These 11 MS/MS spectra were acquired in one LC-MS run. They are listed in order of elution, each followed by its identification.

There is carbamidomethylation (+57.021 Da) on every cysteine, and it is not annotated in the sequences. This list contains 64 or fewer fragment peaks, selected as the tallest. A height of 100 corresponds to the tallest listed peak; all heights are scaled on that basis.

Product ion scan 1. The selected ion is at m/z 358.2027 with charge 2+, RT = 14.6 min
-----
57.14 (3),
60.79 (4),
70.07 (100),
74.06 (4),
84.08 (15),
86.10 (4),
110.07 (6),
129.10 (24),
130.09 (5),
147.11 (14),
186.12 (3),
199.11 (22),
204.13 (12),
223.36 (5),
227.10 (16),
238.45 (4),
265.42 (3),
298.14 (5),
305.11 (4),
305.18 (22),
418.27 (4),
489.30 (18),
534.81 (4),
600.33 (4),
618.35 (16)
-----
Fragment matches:
| m/z | ion |
|---|---|
| 147.11 | y1 |
| 204.13 | y2 |
| 305.18 | y3 |
| 418.27 | y4 |
| 489.30 | y5 |
| 618.35 | y6 |
| 227.10 | b2 |
| 298.14 | b3 |
| 129.10 | y1-H2O |
| 130.09 | y1-NH3 |
| 186.12 | y2-H2O |
| 199.11 | a2 |
| 70.07 | imm. P |
| 74.06 | imm. T |
| 84.08 | imm. K-NH3 |
| 86.10 | imm. L/I |
Peptide: PEALTGK
Probability: 0.99
Monoisotopic mass: 714.3912 Da | Backbone bonds with an ion: 6 of 6 | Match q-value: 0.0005 | Measured neutral mass: 714.391 Da

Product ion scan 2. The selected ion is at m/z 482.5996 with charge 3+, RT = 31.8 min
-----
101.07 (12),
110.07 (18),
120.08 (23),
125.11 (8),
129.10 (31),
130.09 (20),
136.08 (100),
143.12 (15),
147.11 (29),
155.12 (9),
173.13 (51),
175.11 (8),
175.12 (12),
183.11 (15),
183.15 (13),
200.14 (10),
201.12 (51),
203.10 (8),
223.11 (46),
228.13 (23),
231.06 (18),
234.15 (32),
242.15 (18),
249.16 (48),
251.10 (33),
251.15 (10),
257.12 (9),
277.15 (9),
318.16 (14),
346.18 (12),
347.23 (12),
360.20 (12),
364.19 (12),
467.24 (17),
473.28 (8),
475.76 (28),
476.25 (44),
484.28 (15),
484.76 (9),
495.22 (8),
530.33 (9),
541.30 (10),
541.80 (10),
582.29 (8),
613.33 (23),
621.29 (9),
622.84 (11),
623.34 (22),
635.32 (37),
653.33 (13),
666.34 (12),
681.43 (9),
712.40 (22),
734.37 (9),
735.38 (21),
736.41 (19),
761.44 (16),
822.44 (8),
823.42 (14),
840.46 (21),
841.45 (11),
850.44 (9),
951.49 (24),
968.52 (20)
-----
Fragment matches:
| m/z | ion |
|---|---|
| 147.11 | y1 |
| 234.15 | y2 |
| 347.23 | y3 |
| 484.28 | y4 |
| 613.33 | y5 |
| 712.40 | y6 |
| 840.46 | y7 |
| 968.52 | y8 |
| 484.76 | y8^2 |
| 541.30 | y9^2 |
| 622.84 | y10^2 |
| 666.34 | y11^2 |
| 201.12 | b2 |
| 364.19 | b3 |
| 129.10 | y1-H2O |
| 130.09 | y1-NH3 |
| 822.44 | y7-H2O |
| 823.42 | y7-NH3 |
| 951.49 | y8-NH3 |
| 475.76 | y8-H2O^2 |
| 183.11 | b2-H2O |
| 346.18 | b3-H2O |
| 173.13 | a2 |
| 476.25 | prec-H2O^3 |
| 200.14 | internal-QV-CO |
| 223.11 | internal-SY-CO |
| 228.13 | internal-QV |
| 242.15 | internal-IQ |
| 249.16 | internal-YI-CO |
| 251.10 | internal-SY |
| 251.15 | internal-HI |
| 257.12 | internal-QQ |
| 277.15 | internal-YI |
| 101.07 | imm. Q |
| 110.07 | imm. H |
| 136.08 | imm. Y |
| 541.80 | y9^2 isotope |
| 623.34 | y10^2 isotope |
Peptide: LSYIQQVEHISK via the M+1 peak
Probability: 0.99
Monoisotopic mass: 1443.7722 Da | Backbone bonds with an ion: 11 of 11 | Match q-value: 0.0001 | Measured neutral mass: 1444.777 Da (M+1 peak)

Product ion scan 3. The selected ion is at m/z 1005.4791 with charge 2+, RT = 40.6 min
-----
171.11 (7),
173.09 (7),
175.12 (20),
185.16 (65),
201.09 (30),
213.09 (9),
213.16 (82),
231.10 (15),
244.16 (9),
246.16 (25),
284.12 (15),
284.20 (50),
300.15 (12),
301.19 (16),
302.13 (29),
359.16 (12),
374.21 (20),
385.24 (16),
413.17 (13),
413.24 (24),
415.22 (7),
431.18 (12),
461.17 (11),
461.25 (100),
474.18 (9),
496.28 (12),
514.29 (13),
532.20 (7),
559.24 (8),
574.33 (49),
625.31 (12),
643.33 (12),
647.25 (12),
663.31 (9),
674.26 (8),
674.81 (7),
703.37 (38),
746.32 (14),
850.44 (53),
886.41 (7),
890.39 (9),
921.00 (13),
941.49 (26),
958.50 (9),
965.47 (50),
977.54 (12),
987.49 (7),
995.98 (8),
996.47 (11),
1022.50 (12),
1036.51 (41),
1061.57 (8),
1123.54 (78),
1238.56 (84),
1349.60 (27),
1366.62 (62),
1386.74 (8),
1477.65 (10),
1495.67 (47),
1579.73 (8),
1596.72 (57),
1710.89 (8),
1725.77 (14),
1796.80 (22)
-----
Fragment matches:
| m/z | ion |
|---|---|
| 175.12 | y1 |
| 246.16 | y2 |
| 374.21 | y3 |
| 461.25 | y4 |
| 574.33 | y5 |
| 703.37 | y6 |
| 850.44 | y7 |
| 965.47 | y8 |
| 1036.51 | y9 |
| 1123.54 | y10 |
| 1238.56 | y11 |
| 1366.62 | y12 |
| 1495.67 | y13 |
| 1596.72 | y14 |
| 1725.77 | y15 |
| 1796.80 | y16 |
| 213.16 | b2 |
| 284.20 | b3 |
| 413.24 | b4 |
| 514.29 | b5 |
| 643.33 | b6 |
| 886.41 | b8 |
| 1349.60 | y12-NH3 |
| 674.81 | y12-H2O^2 |
| 1477.65 | y13-H2O |
| 890.39 | y16-NH3^2 |
| 496.28 | b5-H2O |
| 185.16 | a2 |
| 385.24 | a4 |
| 995.98 | prec-H2O^2 |
| 996.47 | prec-NH3^2 |
| 171.11 | internal-VA |
| 173.09 | internal-AE-CO |
| 201.09 | internal-AE |
| 213.09 | internal-ET-H2O |
| 231.10 | internal-ET |
| 284.12 | internal-AET-H2O |
| 300.15 | internal-VAE |
| 302.13 | internal-AET |
| 359.16 | internal-TEQ |
| 431.18 | internal-AETE |
| 474.18 | internal-TEQD |
Peptide: LVAETEQDSADFEISQAR via the M+1 peak
Probability: 0.99
Monoisotopic mass: 2007.9385 Da | Backbone bonds with an ion: 16 of 17 | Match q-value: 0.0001 | Measured neutral mass: 2008.944 Da (M+1 peak)

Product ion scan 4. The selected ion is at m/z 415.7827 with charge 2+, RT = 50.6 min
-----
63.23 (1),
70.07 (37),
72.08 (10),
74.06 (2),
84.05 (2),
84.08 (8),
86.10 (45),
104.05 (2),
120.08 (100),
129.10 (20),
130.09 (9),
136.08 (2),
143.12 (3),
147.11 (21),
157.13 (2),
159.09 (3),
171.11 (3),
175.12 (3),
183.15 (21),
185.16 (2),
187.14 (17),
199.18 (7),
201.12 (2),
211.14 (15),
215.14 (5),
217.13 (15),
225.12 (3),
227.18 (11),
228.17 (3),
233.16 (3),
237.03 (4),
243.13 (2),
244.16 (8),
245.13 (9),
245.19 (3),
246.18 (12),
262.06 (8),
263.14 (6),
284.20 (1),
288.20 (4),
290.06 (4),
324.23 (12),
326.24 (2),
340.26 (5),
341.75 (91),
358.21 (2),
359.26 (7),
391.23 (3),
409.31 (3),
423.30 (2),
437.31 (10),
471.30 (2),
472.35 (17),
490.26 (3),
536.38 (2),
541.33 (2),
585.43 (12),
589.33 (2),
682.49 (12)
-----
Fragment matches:
| m/z | ion |
|---|---|
| 147.11 | y1 |
| 246.18 | y2 |
| 359.26 | y3 |
| 472.35 | y4 |
| 585.43 | y5 |
| 682.49 | y6 |
| 341.75 | y6^2 |
| 245.13 | b2 |
| 358.21 | b3 |
| 471.30 | b4 |
| 129.10 | y1-H2O |
| 130.09 | y1-NH3 |
| 228.17 | y2-H2O |
| 217.13 | a2 |
| 183.15 | internal-PI-CO |
| 199.18 | internal-IL-CO |
| 211.14 | internal-PI |
| 227.18 | internal-IL |
| 324.23 | internal-PIL |
| 326.24 | internal-LIV |
| 340.26 | internal-ILI |
| 437.31 | internal-PILI |
| 536.38 | internal-PILIV |
| 70.07 | imm. P |
| 72.08 | imm. V |
| 84.08 | imm. K-NH3 |
| 86.10 | imm. L/I |
| 120.08 | imm. F |
Peptide: FPILIVK via the M+1 peak
Probability: 0.99
Monoisotopic mass: 828.5473 Da | Backbone bonds with an ion: 6 of 6 | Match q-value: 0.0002 | Measured neutral mass: 829.551 Da (M+1 peak)

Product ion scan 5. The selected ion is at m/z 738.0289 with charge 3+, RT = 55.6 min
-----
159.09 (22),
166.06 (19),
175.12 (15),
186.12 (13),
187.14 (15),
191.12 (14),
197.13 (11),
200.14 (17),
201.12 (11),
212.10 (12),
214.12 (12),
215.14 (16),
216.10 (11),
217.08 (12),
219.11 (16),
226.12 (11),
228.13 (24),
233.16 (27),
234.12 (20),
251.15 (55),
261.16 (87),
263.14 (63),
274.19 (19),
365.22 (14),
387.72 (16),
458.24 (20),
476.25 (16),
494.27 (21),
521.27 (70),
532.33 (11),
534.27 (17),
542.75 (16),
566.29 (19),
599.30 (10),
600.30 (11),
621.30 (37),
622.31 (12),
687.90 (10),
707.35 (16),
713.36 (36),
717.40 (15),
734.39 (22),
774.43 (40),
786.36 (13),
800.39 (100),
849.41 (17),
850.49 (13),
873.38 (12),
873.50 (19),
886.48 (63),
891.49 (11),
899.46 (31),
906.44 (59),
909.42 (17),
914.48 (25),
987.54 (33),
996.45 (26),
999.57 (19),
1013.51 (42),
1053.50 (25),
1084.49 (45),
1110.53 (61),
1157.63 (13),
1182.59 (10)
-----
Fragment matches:
| m/z | ion |
|---|---|
| 175.12 | y1 |
| 274.19 | y2 |
| 566.29 | y4 |
| 713.36 | y5 |
| 800.39 | y6 |
| 899.46 | y7 |
| 1013.51 | y8 |
| 219.11 | b2 |
| 600.30 | b5 |
| 786.36 | b7 |
| 873.38 | b8 |
| 1084.49 | b10 |
| 542.75 | b10^2 |
| 191.12 | a2 |
Peptide: FAMIHGESPNINVSFYEVR via the M+2 peak
Probability: 0.99
Monoisotopic mass: 2209.0626 Da | Backbone bonds with an ion: 12 of 18 | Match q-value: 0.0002 | Measured neutral mass: 2211.065 Da (M+2 peak)

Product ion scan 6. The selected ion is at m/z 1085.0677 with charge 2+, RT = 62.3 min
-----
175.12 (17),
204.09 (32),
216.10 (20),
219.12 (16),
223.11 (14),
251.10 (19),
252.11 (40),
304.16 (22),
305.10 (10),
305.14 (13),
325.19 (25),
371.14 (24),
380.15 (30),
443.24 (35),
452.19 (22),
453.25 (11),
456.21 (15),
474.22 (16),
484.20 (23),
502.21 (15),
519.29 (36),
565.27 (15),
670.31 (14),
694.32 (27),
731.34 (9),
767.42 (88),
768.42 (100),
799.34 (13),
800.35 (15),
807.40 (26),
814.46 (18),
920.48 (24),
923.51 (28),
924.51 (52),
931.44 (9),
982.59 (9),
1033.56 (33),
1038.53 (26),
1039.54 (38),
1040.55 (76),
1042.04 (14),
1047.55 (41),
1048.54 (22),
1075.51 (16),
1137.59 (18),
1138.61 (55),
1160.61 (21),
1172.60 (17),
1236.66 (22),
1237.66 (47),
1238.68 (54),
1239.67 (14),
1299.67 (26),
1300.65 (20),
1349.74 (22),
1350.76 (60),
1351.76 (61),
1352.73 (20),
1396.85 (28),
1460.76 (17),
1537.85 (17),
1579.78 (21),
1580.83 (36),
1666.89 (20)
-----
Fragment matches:
| m/z | ion |
|---|---|
| 175.12 | y1 |
| 443.24 | y4 |
| 767.42 | y7 |
| 923.51 | y9 |
| 1038.53 | y10 |
| 1137.59 | y11 |
| 1236.66 | y12 |
| 1349.74 | y13 |
| 768.42 | y15^2 |
| 502.21 | b5 |
| 484.20 | b5-H2O |
| 799.34 | b8-H2O |
| 474.22 | a5 |
| 325.19 | internal-VPQ |
| 924.51 | y9 isotope |
| 1039.54 | y10 isotope |
| 1138.61 | y11 isotope |
| 1237.66 | y12 isotope |
Peptide: ETDGVESVIVVDGVPQVGPNR via the M+3 peak
Probability: 0.90
Monoisotopic mass: 2165.0964 Da | Backbone bonds with an ion: 10 of 20 | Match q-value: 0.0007 | Measured neutral mass: 2168.121 Da (M+3 peak)

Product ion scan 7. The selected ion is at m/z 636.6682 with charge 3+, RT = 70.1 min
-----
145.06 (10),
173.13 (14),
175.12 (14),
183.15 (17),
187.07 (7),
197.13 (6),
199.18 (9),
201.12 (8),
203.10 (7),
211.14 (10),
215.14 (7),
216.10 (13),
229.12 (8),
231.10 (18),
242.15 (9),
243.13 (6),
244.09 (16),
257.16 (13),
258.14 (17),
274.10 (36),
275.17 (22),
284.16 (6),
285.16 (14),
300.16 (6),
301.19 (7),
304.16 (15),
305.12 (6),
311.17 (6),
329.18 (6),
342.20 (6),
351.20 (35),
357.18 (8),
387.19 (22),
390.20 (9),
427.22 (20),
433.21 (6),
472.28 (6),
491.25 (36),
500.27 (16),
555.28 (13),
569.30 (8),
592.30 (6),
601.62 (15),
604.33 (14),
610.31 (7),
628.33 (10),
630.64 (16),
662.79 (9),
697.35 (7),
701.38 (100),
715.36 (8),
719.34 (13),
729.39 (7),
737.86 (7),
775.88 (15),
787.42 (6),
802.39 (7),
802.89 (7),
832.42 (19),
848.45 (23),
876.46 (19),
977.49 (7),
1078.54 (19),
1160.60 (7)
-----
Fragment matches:
| m/z | ion |
|---|---|
| 275.17 | y2 |
| 390.20 | y3 |
| 491.25 | y4 |
| 604.33 | y5 |
| 701.38 | y6 |
| 351.20 | y6^2 |
| 848.45 | y7 |
| 977.49 | y8 |
| 1078.54 | y9 |
| 145.06 | b2 |
| 274.10 | b3 |
| 387.19 | b4 |
| 500.27 | b5 |
| 628.33 | b6 |
| 715.36 | b7 |
| 257.16 | y2-H2O |
| 258.14 | y2-NH3 |
| 697.35 | b7-H2O |
| 472.28 | a5 |
| 173.13 | internal-SI-CO |
| 183.15 | internal-PI-CO |
| 187.07 | internal-GE |
| 197.13 | internal-IT-H2O |
| 201.12 | internal-SI |
| 203.10 | internal-TE-CO |
| 211.14 | internal-PI |
| 215.14 | internal-IT |
| 216.10 | internal-QS |
| 231.10 | internal-TE |
| 242.15 | internal-LQ |
| 243.13 | internal-EL |
| 244.09 | internal-DQ |
| 300.16 | internal-GEL |
| 311.17 | internal-LQS-H2O |
| 329.18 | internal-LQS |
| 427.22 | internal-PITD |
| 555.28 | internal-PITDQ |
Peptide: SGELLQSITEFPITDQK via the M+2 peak
Probability: 0.99
Monoisotopic mass: 1904.9731 Da | Backbone bonds with an ion: 14 of 16 | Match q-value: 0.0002 | Measured neutral mass: 1906.983 Da (M+2 peak)

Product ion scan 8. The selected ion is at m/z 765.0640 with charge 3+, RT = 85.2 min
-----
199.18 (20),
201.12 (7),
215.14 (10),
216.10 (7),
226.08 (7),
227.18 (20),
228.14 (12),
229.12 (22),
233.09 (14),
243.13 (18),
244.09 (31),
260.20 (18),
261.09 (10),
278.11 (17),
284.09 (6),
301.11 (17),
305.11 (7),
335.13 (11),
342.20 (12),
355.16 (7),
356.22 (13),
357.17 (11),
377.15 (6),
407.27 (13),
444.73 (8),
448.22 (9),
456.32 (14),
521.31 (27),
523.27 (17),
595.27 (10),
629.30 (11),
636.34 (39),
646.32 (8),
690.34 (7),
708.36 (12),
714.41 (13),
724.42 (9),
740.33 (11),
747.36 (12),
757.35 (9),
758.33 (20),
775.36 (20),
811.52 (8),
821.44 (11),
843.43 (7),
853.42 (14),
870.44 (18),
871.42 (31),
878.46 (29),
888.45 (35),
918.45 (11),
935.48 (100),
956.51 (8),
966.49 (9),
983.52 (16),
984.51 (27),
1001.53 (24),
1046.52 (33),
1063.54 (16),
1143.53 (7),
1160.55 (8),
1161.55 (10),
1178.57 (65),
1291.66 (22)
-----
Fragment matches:
| m/z | ion |
|---|---|
| 260.20 | y2 |
| 407.27 | y3 |
| 521.31 | y4 |
| 636.34 | y5 |
| 878.46 | y7 |
| 935.48 | y8 |
| 1063.54 | y9 |
| 1178.57 | y10 |
| 1291.66 | y11 |
| 278.11 | b2 |
| 335.13 | b3 |
| 646.32 | b6 |
| 775.36 | b7 |
| 888.45 | b8 |
| 1001.53 | b9 |
| 747.36 | y6-H2O |
| 918.45 | y8-NH3 |
| 1046.52 | y9-NH3 |
| 523.27 | y9-H2O^2 |
| 1160.55 | y10-H2O |
| 1161.55 | y10-NH3 |
| 261.09 | b2-NH3 |
| 629.30 | b6-NH3 |
| 757.35 | b7-H2O |
| 758.33 | b7-NH3 |
| 870.44 | b8-H2O |
| 871.42 | b8-NH3 |
| 983.52 | b9-H2O |
| 984.51 | b9-NH3 |
| 199.18 | internal-LL-CO |
| 201.12 | internal-ID-CO |
| 215.14 | internal-TL |
| 216.10 | internal-DQ-CO |
| 227.18 | internal-LL |
| 229.12 | internal-ID |
| 243.13 | internal-LE |
| 244.09 | internal-DQ |
| 301.11 | internal-DQG |
| 342.20 | internal-LID |
| 356.22 | internal-LEL |
| 357.17 | internal-IDQ |
| 377.15 | internal-DNF |
Peptide: YNGPTLELLIDQGLEDNFLK via the M+1 peak
Probability: 0.99
Monoisotopic mass: 2291.1685 Da | Backbone bonds with an ion: 14 of 19 | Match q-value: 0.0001 | Measured neutral mass: 2292.170 Da (M+1 peak)

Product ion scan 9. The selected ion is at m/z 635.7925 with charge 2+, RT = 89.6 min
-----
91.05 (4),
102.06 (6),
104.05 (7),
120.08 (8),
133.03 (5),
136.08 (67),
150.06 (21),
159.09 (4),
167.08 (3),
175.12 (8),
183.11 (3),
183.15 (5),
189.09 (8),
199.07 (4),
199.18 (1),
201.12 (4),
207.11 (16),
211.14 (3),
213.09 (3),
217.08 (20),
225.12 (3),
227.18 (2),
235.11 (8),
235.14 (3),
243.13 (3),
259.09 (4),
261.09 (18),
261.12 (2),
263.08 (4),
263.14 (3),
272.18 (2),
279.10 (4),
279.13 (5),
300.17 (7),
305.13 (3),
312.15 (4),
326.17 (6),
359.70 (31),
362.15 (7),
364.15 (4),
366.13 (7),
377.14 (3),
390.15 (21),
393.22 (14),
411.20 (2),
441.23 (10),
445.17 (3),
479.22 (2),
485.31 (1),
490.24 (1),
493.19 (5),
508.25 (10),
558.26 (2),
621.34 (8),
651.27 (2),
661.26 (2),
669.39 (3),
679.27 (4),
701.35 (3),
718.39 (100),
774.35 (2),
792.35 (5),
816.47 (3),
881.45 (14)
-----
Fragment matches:
| m/z | ion |
|---|---|
| 150.06 | y1 |
| 279.10 | y2 |
| 366.13 | y3 |
| 479.22 | y4 |
| 235.11 | b2 |
| 364.15 | b3 |
| 493.19 | b4 |
| 679.27 | b5 |
| 792.35 | b6 |
| 261.09 | y2-H2O |
| 661.26 | b5-H2O |
| 774.35 | b6-H2O |
| 207.11 | a2 |
| 445.17 | internal-EEW |
| 558.26 | internal-EEWL |
| 102.06 | imm. E |
| 104.05 | imm. M |
| 120.08 | imm. F |
| 159.09 | imm. W |
Peptide: SFEEWLLSEM
Probability: 0.90
Monoisotopic mass: 1269.5587 Da | Backbone bonds with an ion: 8 of 9 | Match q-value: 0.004 | Measured neutral mass: 1269.570 Da

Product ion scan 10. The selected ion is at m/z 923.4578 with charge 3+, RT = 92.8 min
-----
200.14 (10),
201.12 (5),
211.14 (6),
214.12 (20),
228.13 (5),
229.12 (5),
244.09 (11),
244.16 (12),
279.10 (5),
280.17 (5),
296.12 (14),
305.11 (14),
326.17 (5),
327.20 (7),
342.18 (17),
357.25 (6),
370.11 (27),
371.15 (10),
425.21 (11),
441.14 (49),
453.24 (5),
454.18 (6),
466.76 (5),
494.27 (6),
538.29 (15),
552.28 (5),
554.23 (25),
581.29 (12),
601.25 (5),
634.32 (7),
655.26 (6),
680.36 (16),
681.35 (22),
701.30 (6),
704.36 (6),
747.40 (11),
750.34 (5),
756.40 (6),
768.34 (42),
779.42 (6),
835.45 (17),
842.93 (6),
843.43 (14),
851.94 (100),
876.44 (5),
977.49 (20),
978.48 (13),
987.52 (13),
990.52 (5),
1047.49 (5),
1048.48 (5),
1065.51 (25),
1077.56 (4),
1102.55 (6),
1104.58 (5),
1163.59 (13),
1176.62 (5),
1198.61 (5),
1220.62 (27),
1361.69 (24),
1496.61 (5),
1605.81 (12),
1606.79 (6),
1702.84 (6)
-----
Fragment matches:
| m/z | ion |
|---|---|
| 634.32 | y5 |
| 747.40 | y6 |
| 876.44 | y7 |
| 977.49 | y8 |
| 1163.59 | y10 |
| 1361.69 | y12 |
| 681.35 | y12^2 |
| 1605.81 | y14 |
| 851.94 | y15^2 |
| 1220.62 | y22^2 |
| 655.26 | b6 |
| 768.34 | b7 |
| 1065.51 | b10 |
| 842.93 | y15-H2O^2 |
| 843.43 | y15-NH3^2 |
| 750.34 | b7-H2O |
| 1047.49 | b10-H2O |
| 201.12 | internal-SL |
| 211.14 | internal-LP |
| 342.18 | internal-PPF |
| 538.29 | internal-PPTEL |
| 1048.48 | b10-H2O isotope |
Peptide: DDPPTELPSLPPFPTSVTELWDSVK via the M+1 peak
Probability: 0.90
Monoisotopic mass: 2766.3640 Da | Backbone bonds with an ion: 11 of 24 | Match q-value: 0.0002 | Measured neutral mass: 2767.352 Da (M+1 peak)

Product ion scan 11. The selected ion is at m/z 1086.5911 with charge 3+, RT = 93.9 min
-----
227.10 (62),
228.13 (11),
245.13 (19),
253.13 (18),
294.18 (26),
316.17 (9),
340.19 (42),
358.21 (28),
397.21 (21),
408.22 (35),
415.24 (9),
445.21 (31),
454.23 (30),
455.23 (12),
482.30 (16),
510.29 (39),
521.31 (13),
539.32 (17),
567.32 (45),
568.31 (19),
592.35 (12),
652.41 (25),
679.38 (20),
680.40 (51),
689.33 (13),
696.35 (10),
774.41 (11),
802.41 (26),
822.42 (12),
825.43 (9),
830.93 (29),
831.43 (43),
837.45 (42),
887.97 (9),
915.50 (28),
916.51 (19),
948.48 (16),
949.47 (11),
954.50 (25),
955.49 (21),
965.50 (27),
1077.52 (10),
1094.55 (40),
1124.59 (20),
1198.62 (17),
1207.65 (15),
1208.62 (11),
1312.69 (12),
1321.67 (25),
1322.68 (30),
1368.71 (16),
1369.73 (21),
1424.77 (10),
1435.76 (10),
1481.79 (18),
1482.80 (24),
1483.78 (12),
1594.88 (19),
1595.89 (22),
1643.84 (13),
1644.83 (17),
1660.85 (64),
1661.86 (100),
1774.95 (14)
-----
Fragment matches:
| m/z | ion |
|---|---|
| 294.18 | y2 |
| 408.22 | y3 |
| 521.31 | y4 |
| 592.35 | y5 |
| 679.38 | y6 |
| 340.19 | y6^2 |
| 837.45 | y8 |
| 965.50 | y9 |
| 1094.55 | y10 |
| 1207.65 | y11 |
| 1321.67 | y12 |
| 1660.85 | y15 |
| 830.93 | y15^2 |
| 397.21 | b4 |
| 510.29 | b5 |
| 567.32 | b6 |
| 680.40 | b7 |
| 1124.59 | b11 |
| 1368.71 | b13 |
| 1481.79 | b14 |
| 1594.88 | b15 |
| 948.48 | y9-NH3 |
| 1077.52 | y10-NH3 |
| 1643.84 | y15-NH3 |
| 822.42 | y15-NH3^2 |
| 539.32 | a6 |
| 652.41 | a7 |
| 227.10 | internal-PE |
| 228.13 | internal-IN |
| 245.13 | internal-PF |
| 316.17 | internal-PAF |
| 358.21 | internal-PFI |
| 445.21 | internal-PAFE |
| 454.23 | internal-PEIN |
| 689.33 | internal-PAFEPF |
| 696.35 | internal-PEINLE |
| 831.43 | y15^2 isotope |
| 1322.68 | y12 isotope |
| 1369.73 | b13 isotope |
| 1482.80 | b14 isotope |
| 1595.89 | b15 isotope |
| 1644.83 | y15-NH3 isotope |
| 1661.86 | y15 isotope |
Peptide: GIPELGLPAFEPFIIPEINLEQGTSALNFK via the M+3 peak
Probability: 0.95
Monoisotopic mass: 3253.7275 Da | Backbone bonds with an ion: 18 of 29 | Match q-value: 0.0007 | Measured neutral mass: 3256.751 Da (M+3 peak)

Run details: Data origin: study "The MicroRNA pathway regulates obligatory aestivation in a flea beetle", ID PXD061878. The sample analysed here came from Psylliodes chrysocephalus. Recorded for this sample: material: whole body, adult females (pool of 4). Cleavage enzyme: trypsin. Instrument: Q Exactive, HCD.